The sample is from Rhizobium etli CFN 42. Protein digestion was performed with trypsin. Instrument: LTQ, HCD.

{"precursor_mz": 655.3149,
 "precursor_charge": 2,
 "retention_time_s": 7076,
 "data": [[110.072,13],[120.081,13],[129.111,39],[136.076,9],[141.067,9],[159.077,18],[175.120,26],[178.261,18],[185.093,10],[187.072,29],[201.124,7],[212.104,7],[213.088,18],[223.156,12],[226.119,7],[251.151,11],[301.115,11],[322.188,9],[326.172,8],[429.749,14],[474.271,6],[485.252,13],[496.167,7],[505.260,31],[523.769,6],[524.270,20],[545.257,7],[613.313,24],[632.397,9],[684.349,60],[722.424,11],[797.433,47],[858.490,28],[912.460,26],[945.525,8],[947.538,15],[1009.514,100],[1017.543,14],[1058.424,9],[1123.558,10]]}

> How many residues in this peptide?
11 amino acid residues.

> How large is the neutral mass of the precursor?
The calculation (m/z − 1.00728) × 2 returns 1308.615 Da.

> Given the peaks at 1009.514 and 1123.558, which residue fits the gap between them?
Here the gap is 114.044, a match for asparagine (N) with its residue mass of 114.043.

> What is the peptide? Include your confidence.
GENPDIAQYFR, 99%

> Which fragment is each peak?
ion	m/z
imm(F)	120.08
imm(Y)	136.08
a2	159.08
y1	175.12
int(PD-CO)	185.09
b2	187.07
int(NP)	212.10
int(PD)	213.09
b3	301.12
y2	322.19
int(PDI)	326.17
y3	485.25
b5-NH3	496.17
y8++	505.26
y4	613.31
y5	684.35
y6	797.43
y7	912.46
y8	1009.51
y9	1123.56

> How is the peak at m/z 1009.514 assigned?
The peak at m/z 1009.514 belongs to y8, i.e. the last 8 residues (PDIAQYFR), charge 1+.

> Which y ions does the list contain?
y1, y2, y3, y4, y5, y6, y7, y8 and y9.